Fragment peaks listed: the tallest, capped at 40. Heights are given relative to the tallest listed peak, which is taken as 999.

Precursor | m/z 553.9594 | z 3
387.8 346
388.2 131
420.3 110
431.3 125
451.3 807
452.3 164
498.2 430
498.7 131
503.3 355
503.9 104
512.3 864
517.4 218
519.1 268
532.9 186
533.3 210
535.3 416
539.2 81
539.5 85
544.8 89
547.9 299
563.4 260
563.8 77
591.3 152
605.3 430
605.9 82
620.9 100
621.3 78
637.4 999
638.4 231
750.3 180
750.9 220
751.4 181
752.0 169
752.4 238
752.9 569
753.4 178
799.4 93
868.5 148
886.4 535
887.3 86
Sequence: (+304.21)-DDYTSHWK(+304.21), 0.99
Modified residues: a TMTpro tag on the N-terminus and a TMTpro tag on K8; Backbone bonds with an ion: 6 of 7; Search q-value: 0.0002; From protein: PF00070 family, FAD-dependent NAD(P)-disulfide oxidoreductase (KY5_7475, A0A291QM00); Observed mass: 1658.856 Da
Peak labels: {"637.4": "y2", "512.3": "b6^2", "451.3": "y1", "886.4": "b5", "605.3": "b7^2", "535.3": "b2", "503.3": "b6-18^2", "387.8": "y3^2", "563.4": "y6^2", "638.4": "y2 M+1", "452.3": "y1 M+1", "431.3": "y4^2", "420.3": "b1", "620.9": "y7^2", "799.4": "b4", "887.3": "b5 M+1"}

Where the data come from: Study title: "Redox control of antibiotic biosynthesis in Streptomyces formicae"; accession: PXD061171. The analysed material came from Streptomyces formicae. Sample conditions: material: whole-cell biomass; medium: SFM agar; time: 5 days growth. The sample was digested using trypsin. Fragmentation: CID; instrument: Orbitrap Eclipse. Fragments were measured at unit resolution, so match them within 0.5 m/z.